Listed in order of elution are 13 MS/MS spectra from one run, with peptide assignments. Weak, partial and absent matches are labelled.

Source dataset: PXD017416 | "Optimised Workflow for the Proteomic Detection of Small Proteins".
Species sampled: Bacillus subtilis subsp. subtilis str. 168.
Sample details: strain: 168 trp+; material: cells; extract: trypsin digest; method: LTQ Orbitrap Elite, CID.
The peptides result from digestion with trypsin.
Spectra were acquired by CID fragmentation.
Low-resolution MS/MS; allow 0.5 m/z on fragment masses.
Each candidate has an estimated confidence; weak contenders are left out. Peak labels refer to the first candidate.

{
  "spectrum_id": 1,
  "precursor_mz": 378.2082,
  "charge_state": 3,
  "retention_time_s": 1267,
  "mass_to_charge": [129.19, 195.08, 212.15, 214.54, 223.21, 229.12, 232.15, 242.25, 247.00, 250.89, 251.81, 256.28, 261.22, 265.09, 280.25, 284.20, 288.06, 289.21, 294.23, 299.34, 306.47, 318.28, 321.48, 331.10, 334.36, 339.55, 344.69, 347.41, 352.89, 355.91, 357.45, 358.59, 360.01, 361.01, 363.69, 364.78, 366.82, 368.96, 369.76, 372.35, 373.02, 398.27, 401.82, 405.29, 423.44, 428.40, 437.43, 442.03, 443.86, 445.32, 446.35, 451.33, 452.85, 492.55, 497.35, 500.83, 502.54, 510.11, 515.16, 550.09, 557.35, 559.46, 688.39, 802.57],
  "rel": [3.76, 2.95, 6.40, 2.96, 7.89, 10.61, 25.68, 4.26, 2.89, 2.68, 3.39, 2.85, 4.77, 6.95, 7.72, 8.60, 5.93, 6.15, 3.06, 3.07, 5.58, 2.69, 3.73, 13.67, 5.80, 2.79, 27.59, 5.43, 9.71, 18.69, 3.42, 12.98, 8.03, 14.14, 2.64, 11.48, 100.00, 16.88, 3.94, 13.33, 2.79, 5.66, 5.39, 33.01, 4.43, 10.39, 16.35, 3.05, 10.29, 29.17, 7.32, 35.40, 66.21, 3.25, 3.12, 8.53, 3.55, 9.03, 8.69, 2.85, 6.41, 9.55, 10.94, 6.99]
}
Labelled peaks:
y2 +GR	232.15
y3 +V	331.10
y4 +N	445.32
y4^2	223.21
y7^2 +PGE	364.78
b2 +KI	242.25
b3 +Y	405.29
b5 +PG	559.46
b5^2	280.25
b6 +E	688.39
b6^2	344.69
b7 +N	802.57
b7^2	401.82
b8^2 +V	451.33
y7-H2O^2	355.91
y8-H2O^2	437.43
precursor-H2O^3	372.35
Peptide call: KIYPGENVGR, 0.99
Elemental formula: C50H81N15O15
Calculated monoisotopic mass: 1131.6037 Da
Backbone bonds with an ion: 6 of 9
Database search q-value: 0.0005
Protein: Large ribosomal subunit protein bL27 (rpmA, P05657)
Peptide ends: one end was not made by the enzyme

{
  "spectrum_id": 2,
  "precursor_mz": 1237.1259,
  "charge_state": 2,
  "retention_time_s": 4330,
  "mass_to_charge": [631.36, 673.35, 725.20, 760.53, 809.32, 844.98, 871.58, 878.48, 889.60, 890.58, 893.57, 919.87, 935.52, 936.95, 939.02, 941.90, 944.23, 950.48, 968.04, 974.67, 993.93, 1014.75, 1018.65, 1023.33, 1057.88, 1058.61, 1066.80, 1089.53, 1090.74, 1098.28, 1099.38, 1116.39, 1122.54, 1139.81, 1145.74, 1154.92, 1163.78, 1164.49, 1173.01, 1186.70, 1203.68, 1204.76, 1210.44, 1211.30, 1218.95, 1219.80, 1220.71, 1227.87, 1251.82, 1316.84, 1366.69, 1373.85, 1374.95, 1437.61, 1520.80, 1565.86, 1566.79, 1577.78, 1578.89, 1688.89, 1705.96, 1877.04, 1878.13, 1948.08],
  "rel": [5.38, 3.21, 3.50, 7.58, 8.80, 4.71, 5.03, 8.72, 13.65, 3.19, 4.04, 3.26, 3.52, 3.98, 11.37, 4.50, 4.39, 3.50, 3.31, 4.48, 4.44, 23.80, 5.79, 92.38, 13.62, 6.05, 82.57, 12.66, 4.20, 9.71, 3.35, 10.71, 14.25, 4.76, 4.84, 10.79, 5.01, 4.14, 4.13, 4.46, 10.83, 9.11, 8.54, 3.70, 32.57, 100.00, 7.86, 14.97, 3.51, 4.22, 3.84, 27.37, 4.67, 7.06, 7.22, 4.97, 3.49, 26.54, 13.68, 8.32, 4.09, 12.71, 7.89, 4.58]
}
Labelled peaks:
y5	631.36
y6 +E	760.53
y7 +E	889.60
y8 +E	1018.65
y9 +A	1089.53
y10 +N	1203.68
y11 +L	1316.84
y12 +G	1373.85
y13 +F	1520.80
y14 +G	1577.78
y15 +Q	1705.96
y17 +GN	1877.04
y17^2	939.02
y18 +A	1948.08
y18^2	974.67
y19^2 +P	1023.33
y20^2 +S	1066.80
y21^2 +V	1116.39
y7-H2O	871.58
y10-NH3	1186.70
y15-NH3	1688.89
y20-H2O^2	1057.88
b9-NH3	878.48
b10-NH3	935.52
b13-H2O	1251.82
b14-NH3	1366.69
b16-H2O	1565.86
b21-H2O^2	1098.28
precursor-H2O^2	1227.87
y7+i	890.58
y10+i	1204.76
y12+i	1374.95
y14+i	1578.89
y17+i	1878.13
Peptide call: QLVSPAGNQGFGLNAEEENKEIK with an M+1 precursor, 0.99
Elemental formula: C106H170N30O38
Calculated monoisotopic mass: 2471.2292 Da
Backbone bonds with an ion: 16 of 22
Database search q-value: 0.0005
Protein: Aconitate hydratase A (citB, P09339)

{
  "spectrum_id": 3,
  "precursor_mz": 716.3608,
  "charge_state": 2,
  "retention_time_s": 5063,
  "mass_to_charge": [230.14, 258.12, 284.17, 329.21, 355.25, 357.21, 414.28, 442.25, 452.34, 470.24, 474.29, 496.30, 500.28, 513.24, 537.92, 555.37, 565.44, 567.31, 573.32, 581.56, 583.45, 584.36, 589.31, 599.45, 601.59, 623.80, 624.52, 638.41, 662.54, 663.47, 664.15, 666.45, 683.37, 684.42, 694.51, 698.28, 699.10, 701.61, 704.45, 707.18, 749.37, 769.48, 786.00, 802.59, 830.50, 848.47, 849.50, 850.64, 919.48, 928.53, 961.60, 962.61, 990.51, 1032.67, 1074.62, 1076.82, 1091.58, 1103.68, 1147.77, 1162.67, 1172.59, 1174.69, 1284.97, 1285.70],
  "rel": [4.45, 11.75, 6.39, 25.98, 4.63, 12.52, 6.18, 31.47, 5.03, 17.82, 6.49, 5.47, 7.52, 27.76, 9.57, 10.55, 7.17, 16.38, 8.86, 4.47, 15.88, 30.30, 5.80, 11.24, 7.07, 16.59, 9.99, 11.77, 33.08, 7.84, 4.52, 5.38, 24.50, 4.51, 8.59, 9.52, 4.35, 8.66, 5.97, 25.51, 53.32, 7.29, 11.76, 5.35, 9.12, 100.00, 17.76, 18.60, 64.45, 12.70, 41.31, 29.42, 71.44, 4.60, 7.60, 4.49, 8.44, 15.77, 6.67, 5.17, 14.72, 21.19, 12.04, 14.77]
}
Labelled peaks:
y4	474.29
y5 +D	589.31
y6 +C(cam)	749.37
y7 +V	848.47
y8 +A	919.48
y9 +A	990.51
y10 +I	1103.68
y11 +A	1174.69
b2 +(cam)-AE	258.12
b3 +A	329.21
b4 +I	442.25
b5 +A	513.24
b6 +A	584.36
b7 +V	683.37
b11	1172.59
b12 +L	1285.70
y7-H2O	830.50
a2	230.14
a4	414.28
b7+i	684.42
y7+i	849.50
Peptide call: (cam)-AEAIAAVC(cam)DDVLK, 0.60; else AE(cam)AIAAVC(cam)DDVLK, 0.10; else none of these, 0.30
Localization is not certain.

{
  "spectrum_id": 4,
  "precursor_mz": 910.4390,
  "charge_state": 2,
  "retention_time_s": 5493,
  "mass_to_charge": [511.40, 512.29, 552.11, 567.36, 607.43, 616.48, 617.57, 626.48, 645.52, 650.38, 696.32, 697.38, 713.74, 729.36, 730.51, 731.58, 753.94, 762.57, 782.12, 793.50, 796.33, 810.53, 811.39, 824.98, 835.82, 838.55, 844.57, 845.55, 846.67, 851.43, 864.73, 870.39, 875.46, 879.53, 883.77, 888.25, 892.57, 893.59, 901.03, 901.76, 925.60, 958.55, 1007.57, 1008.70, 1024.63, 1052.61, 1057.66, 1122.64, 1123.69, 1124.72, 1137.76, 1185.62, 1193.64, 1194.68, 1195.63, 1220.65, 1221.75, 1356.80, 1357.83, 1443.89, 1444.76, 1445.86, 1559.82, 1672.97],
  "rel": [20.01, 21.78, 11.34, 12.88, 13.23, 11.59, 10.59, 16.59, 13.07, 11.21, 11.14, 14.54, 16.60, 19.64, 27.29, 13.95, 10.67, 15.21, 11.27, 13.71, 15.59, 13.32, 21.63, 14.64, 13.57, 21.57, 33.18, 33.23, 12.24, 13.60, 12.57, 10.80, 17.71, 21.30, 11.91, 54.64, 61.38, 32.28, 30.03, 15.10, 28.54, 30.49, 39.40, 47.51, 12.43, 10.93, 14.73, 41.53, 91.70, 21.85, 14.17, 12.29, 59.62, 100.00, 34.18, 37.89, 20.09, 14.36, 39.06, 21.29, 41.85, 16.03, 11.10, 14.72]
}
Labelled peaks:
y6	616.48
y8 +NN(deam)	845.55
y9 +Y	1008.70
y10 +D	1123.69
y11 +A	1194.68
y12 +Y	1357.83
y13 +S	1444.76
y15^2 +GF	824.98
b7	696.32
b8 +D	811.39
b15	1559.82
b16 +I	1672.97
b6-H2O	607.43
b8-H2O	793.50
b11-H2O	1185.62
precursor-H2O^2	901.03
y8+i	846.67
y10+i	1124.72
y11+i	1195.63
y13+i	1445.86
Peptide call: IGGFSYADYNN(deam)GGEIIK with an M+1 precursor, 0.65; else IGGFSYADYN(deam)NGGEIIK with an M+1 precursor, 0.20; else none of these, 0.15
Protein: Antiholin-like protein LrgB (lrgB, P94516)

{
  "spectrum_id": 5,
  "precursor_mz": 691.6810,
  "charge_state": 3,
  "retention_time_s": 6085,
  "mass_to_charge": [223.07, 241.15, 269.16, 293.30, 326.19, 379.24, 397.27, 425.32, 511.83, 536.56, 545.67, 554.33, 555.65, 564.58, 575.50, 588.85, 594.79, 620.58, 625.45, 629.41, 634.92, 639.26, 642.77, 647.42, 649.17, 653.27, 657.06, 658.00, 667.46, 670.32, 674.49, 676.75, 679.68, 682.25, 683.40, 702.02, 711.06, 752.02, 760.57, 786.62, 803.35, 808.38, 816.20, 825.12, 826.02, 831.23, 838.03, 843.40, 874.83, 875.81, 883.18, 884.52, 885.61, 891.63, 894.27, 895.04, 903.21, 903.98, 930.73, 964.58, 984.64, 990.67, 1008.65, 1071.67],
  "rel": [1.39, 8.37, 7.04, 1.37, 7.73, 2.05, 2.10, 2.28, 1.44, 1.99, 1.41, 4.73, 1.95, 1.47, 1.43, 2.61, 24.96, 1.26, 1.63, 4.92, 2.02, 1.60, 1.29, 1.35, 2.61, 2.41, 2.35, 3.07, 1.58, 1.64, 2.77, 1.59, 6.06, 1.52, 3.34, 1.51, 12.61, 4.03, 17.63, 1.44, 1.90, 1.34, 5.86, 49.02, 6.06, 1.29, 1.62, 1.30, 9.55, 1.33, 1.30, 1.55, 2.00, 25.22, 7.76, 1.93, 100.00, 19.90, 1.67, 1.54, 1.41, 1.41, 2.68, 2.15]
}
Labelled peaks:
y11^2	629.41
y12^2 +Y	711.06
y13^2 +V	760.57
y14^2 +E	825.12
y15^2 +V	874.83
y16^2 +G	903.21
b2 +(+26)-EL	269.16
b3 +G	326.19
b4 +V	425.32
b5 +E	554.33
a2	241.15
a4	397.27
Peptide call: (+26)-ELGVEVYSVSTDTHFVHK, 0.90
Calculated monoisotopic mass: 2072.0215 Da
Backbone bonds with an ion: 6 of 17
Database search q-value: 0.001
Protein: Alkyl hydroperoxide reductase C (ahpC, P80239)

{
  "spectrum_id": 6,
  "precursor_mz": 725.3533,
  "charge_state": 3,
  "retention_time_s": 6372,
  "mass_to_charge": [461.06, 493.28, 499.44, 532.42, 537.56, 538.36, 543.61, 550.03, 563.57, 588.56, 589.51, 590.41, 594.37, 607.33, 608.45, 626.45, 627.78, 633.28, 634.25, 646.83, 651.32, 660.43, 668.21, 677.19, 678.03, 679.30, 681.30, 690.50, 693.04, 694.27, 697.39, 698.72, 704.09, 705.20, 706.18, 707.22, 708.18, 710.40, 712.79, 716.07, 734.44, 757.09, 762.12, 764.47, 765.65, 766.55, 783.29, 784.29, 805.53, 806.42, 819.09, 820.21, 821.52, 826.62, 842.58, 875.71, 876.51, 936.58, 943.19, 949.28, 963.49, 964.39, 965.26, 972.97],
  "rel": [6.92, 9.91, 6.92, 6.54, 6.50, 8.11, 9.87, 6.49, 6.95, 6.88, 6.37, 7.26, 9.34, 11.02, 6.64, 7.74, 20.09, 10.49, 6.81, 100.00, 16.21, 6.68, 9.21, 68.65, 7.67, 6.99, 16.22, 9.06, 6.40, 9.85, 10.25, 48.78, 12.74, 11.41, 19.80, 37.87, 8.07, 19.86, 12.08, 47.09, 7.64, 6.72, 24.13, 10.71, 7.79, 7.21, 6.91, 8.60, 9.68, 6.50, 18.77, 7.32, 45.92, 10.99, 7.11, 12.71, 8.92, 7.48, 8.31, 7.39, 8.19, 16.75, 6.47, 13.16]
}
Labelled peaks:
y5	651.32
y6 +I	764.47
y7 +G	821.52
b9^2	499.44
b11^2 +EQ	627.78
b12^2 +V	677.19
b13^2 +G	706.18
b17^2	943.19
Peptide call: RPN(deam)TDELGLEQVGIEMTDR, 0.40; else none of these, 0.60

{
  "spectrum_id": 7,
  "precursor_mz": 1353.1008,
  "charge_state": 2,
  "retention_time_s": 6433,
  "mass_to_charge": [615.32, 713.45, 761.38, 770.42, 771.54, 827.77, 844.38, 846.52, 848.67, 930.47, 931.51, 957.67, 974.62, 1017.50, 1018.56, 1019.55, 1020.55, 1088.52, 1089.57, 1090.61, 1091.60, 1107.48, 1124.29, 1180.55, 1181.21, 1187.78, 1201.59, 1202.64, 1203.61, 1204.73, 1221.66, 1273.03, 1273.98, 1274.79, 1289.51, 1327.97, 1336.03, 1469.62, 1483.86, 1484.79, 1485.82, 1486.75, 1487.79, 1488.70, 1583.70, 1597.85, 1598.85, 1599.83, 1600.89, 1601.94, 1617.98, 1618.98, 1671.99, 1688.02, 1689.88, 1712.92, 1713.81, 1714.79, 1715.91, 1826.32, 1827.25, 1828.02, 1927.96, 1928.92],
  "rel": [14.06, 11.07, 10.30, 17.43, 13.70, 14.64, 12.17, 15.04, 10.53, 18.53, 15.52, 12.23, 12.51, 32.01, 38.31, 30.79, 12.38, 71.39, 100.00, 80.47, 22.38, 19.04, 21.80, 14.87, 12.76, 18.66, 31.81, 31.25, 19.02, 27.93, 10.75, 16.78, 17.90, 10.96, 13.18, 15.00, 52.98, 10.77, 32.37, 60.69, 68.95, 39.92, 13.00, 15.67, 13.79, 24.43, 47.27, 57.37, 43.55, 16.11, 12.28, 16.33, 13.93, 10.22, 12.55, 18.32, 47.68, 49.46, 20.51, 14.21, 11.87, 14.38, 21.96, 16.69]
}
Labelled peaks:
y6	713.45
y7 +G	770.42
y8 +C(cam)	930.47
y9 +S	1017.50
y10 +A	1088.52
y11 +I	1201.59
y14 +PN(deam)A	1484.79
y15 +N	1598.85
y16 +D	1713.81
y18 +TI	1927.96
b11	1107.48
b12 +N	1221.66
b16	1617.98
b8-NH3	761.38
b10-H2O	974.62
b11-H2O	1089.57
b12-NH3	1204.73
b16-H2O	1599.83
b11-H2O+i	1090.61
y14+i	1485.82
b16-H2O+i	1600.89
y16+i	1714.79
y18+i	1928.92
Peptide call: QSMLGGGFTIDNPN(deam)AIASC(cam)GC(cam)GSSFR, 0.55; else QSMLGGGFTIDNPNAIASC(cam)GC(cam)GSSFR with an M+1 precursor, 0.35
The 1 Da shift has two readings: isotope or deamidation.
Protein: Uncharacterized protein SufA (sufA, O32113)

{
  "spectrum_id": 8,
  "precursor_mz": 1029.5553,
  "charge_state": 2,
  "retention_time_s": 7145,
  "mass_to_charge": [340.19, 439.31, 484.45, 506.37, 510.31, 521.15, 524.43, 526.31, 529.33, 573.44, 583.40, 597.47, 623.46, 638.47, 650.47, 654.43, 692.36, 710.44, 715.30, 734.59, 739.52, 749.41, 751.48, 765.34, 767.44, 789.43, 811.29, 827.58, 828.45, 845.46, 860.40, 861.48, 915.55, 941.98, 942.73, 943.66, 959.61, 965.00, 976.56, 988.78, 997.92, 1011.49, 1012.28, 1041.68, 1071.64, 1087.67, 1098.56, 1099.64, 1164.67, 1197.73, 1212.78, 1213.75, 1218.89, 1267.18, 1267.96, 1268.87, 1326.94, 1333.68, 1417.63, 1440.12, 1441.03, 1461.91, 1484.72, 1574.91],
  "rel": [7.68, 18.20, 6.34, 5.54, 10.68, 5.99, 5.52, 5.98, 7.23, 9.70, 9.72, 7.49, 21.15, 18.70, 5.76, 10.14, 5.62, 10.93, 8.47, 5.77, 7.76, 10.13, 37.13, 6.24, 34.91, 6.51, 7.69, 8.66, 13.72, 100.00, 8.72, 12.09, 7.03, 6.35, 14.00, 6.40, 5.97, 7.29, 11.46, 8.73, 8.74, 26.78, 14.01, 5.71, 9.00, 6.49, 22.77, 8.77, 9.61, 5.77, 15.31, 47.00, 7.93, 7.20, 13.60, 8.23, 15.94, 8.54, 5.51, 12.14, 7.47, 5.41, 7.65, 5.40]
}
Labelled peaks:
y5	529.33
y8 +AQV	827.58
y9 +D	942.73
y10 +V	1041.68
y12 +N(deam)G	1213.75
y13 +L	1326.94
y17^2	915.55
b7	845.46
y7-NH3	739.52
b6-NH3	715.30
b7-NH3	828.45
b10-H2O or y11	1098.56
Peptide call: IDNFQNLN(deam)GVDAQVALVVK, 0.80; else IDNFQNLNGVDAQVALVVK with an M+1 precursor, 0.10
The 1 Da shift has two readings: isotope or deamidation.
Protein: SPbeta prophage-derived pesticidal crystal protein-like YokG (yokG, O32000)

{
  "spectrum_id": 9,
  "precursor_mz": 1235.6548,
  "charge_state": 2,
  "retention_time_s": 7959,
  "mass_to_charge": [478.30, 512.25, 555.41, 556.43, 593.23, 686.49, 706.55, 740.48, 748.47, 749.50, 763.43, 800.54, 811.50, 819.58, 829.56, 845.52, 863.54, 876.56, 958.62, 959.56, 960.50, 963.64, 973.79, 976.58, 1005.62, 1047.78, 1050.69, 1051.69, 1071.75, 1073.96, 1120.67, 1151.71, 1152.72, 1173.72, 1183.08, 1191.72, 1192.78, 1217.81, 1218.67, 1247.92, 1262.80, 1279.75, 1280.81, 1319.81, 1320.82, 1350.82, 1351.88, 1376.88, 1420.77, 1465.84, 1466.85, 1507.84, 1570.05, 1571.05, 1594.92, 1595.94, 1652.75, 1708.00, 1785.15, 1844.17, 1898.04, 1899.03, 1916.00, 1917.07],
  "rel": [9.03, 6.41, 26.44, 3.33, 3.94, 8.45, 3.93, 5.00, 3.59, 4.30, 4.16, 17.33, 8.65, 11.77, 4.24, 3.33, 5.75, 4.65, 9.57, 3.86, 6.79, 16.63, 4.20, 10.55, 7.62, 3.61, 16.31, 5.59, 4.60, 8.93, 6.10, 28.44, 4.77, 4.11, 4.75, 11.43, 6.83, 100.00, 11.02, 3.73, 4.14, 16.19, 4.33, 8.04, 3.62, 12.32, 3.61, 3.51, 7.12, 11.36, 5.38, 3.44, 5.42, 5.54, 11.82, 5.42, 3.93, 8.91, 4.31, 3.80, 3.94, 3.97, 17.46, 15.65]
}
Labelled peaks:
y7	749.50
y9 +QV	976.58
y10 +A	1047.78
y20^2	1073.96
b15^2	811.50
y9-H2O	958.62
a14	1465.84
Peptide call: IPIFGVC(cam)LGHQSIAQVFGGDVVR with an M+1 precursor, 0.30; else IPIFGVC(cam)LGHQ(deam)SIAQVFGGDVVR, 0.30; else LAKEQGIPAEWIEAAQQSPIYK, 0.05; else none of these, 0.35

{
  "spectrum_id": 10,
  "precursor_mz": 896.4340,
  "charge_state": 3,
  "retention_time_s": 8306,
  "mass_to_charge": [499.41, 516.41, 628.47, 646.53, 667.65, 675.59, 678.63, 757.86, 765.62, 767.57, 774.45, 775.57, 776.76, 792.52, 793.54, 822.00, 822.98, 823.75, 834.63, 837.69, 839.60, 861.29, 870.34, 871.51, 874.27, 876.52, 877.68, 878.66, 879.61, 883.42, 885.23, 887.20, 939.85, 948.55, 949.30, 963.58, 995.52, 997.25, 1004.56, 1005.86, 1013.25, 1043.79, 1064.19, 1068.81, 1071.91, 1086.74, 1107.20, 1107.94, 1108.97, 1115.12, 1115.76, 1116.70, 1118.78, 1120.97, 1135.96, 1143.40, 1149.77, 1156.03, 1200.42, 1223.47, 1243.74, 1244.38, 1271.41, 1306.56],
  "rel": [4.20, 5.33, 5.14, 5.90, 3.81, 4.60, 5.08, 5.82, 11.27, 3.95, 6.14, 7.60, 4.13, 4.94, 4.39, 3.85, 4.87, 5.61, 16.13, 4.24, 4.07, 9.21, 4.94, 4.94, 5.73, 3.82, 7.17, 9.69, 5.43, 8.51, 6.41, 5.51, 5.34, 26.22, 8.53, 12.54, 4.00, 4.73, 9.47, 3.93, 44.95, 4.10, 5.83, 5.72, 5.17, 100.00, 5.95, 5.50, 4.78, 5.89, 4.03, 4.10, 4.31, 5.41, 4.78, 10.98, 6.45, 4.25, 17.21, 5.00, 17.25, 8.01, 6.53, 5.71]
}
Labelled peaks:
y7	765.62
y14^2	834.63
y16^2 +IN(deam)	948.55
y17^2 +E	1013.25
y18^2 +F	1086.74
y19^2 +L	1143.40
y20^2 +N	1200.42
y21^2 +S	1243.74
y8-H2O	876.52
y15-NH3^2 or y15-H2O^2	883.42
Peptide call: SNSNLFEIN(deam)C(cam)NEEKLESFVTALK, 0.60; else SNSNLFEINC(cam)N(deam)EEKLESFVTALK, 0.35
Localization is not certain.
Protein: Immunity protein WapI (wapI, Q07836)

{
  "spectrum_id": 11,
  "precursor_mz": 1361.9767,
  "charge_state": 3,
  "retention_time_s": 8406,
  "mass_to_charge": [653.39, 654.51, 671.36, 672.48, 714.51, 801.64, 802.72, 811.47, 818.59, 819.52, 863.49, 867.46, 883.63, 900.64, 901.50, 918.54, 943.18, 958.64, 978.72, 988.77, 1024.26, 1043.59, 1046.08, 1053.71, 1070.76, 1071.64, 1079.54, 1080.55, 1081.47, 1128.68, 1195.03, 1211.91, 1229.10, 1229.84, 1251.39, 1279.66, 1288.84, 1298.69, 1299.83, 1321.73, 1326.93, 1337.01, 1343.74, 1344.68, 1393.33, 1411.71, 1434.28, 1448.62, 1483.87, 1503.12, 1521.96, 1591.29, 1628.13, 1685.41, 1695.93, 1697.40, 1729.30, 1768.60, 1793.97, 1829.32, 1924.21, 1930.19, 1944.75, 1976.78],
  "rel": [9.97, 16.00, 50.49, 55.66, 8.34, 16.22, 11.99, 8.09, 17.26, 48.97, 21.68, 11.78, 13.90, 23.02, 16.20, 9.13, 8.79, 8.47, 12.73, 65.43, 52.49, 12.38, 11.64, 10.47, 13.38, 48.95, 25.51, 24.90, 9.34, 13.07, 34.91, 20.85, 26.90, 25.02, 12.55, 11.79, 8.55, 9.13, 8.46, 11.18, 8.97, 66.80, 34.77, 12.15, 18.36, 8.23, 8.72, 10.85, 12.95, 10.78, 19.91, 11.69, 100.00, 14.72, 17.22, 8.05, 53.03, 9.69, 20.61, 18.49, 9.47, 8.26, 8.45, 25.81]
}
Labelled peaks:
y7	863.49
y9 +TD	1079.54
y13	1483.87
y17^2	988.77
y18^2 +A	1024.26
y21^2 +DIL	1195.03
y22^2 +L	1251.39
y24^2 +GN(deam)	1337.01
y28^3	1053.71
y29^2 +P	1628.13
y31^2 +SD	1729.30
y32^2 +E	1793.97
y33^2 +A	1829.32
b7	714.51
b12	1298.69
b13 +I	1411.71
b28^2	1503.12
b32^2	1768.60
y19-H2O^2	1071.64
b20-H2O^2	1046.08
b12+i	1299.83
Peptide call: LLEAAESDPDEQIGN(deam)LDILAPEEHSSMVTDWQSVSEK, 0.80; else LLEAAESDPDEQIGNLDILAPEEHSSMVTDWQSVSEK with an M+1 precursor, 0.05; else none of these, 0.15
The 1 Da shift has two readings: isotope or deamidation.
Protein: Dimodular nonribosomal peptide synthase (dhbF, P45745)

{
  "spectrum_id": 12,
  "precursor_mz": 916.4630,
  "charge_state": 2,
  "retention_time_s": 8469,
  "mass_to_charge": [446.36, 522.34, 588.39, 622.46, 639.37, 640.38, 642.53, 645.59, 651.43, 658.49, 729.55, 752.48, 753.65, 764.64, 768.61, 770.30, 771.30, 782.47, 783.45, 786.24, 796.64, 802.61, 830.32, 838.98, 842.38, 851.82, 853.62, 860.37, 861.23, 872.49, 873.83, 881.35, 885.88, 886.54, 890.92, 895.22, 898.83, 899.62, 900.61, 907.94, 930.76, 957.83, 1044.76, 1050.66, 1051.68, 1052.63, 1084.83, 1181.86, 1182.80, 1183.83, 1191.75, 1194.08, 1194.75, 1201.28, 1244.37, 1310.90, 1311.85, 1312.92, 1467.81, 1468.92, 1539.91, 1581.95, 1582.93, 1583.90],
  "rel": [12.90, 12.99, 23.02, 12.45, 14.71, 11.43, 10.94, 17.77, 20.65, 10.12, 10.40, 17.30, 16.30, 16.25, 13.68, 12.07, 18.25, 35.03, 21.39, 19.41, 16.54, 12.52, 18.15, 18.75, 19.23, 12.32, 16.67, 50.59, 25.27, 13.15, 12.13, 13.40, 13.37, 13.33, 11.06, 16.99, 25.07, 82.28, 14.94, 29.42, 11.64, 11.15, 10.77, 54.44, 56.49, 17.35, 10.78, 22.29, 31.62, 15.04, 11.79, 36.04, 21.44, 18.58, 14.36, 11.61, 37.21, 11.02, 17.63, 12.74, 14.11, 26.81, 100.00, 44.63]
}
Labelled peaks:
y9	1050.66
y10 +M	1181.86
y11 +E	1310.90
y14 +N(deam)GV	1581.95
y15^2 +H	860.37
b5	522.34
b6 +E	651.43
b7 +M	782.47
b7+i	783.45
Peptide call: LHN(deam)GVEMPWFGLGVFK, 0.45; else none of these, 0.55

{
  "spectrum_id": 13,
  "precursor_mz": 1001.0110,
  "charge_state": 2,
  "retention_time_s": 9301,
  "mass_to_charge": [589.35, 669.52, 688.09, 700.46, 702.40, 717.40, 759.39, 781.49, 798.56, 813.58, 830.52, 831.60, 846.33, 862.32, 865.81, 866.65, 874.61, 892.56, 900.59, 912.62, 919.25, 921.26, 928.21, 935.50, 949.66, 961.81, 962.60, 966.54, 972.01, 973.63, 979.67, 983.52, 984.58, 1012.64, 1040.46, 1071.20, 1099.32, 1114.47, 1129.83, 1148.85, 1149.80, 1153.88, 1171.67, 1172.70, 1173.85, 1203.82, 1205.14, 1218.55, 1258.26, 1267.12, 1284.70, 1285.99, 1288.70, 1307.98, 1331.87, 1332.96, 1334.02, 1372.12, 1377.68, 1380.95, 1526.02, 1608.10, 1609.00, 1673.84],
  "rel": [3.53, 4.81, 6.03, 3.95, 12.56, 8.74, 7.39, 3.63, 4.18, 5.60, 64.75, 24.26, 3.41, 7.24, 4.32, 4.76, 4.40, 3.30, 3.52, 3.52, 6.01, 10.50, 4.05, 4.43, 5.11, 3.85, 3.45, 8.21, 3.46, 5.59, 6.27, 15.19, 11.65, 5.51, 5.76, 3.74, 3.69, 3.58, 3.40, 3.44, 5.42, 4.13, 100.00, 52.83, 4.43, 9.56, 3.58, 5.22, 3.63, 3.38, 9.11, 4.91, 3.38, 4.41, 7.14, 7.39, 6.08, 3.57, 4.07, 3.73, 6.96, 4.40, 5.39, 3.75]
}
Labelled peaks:
y7	798.56
y10 +PLY	1171.67
y11 +I	1284.70
y13 +LQ	1526.02
b6	589.35
b7 +Q	717.40
b8 +I	830.52
b11 +PLY	1203.82
b12 +Q	1331.87
b14 +YL	1608.10
y7-NH3	781.49
b7-NH3	700.46
b8-NH3	813.58
a10	1012.64
b8+i	831.60
y10+i	1172.70
b12+i	1332.96
b14+i	1609.00
Peptide call: AAADFLQIPLYQYLGGFN, 0.85; else none of these, 0.15
Elemental formula: C96H137N21O26
Calculated monoisotopic mass: 2000.0044 Da
Backbone bonds with an ion: 7 of 17
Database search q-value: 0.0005
Protein: Enolase (eno, P37869)
Peptide ends: one end was not made by the enzyme